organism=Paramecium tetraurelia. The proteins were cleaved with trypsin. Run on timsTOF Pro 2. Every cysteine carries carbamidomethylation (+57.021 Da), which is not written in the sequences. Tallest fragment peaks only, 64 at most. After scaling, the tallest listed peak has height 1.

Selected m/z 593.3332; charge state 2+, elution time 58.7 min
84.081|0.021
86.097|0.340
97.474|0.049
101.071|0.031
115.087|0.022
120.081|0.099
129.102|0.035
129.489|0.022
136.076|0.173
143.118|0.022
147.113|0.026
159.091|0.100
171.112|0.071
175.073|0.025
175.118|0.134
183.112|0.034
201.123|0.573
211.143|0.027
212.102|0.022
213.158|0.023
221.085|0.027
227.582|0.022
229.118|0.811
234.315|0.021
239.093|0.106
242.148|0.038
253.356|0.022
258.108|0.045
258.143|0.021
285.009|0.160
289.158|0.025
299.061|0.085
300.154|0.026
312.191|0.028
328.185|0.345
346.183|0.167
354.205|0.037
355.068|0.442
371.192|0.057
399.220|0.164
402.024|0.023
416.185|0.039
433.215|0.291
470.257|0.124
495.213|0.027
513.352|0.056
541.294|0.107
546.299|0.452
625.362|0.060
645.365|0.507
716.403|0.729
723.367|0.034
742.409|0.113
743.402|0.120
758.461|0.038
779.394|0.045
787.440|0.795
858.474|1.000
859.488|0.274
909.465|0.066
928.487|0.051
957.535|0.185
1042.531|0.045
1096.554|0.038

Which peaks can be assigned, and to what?
y1+ 175.12
y2+ 289.16
y3+ 346.18
y4+ 433.22
y5+ 546.30
y6+ 645.37
y7+ 716.40
y8+ 787.44
y9+ 858.47
y10+ 957.54
b2+ 229.12
b3+ 328.19
b4+ 399.22
b5+ 470.26
b6+ 541.29
y4-NH3+ 416.19
a2+ 201.12
internal VA-CO 143.12
internal VA 171.11
internal LV 213.16
internal VAA 242.15
internal LSG 258.14
imm. L/I 86.10

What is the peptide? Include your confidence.
DLVAAAVLSGNR (99%)

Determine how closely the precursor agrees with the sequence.
The theoretical m/z is 593.3329, which gives an error of +0.4 ppm.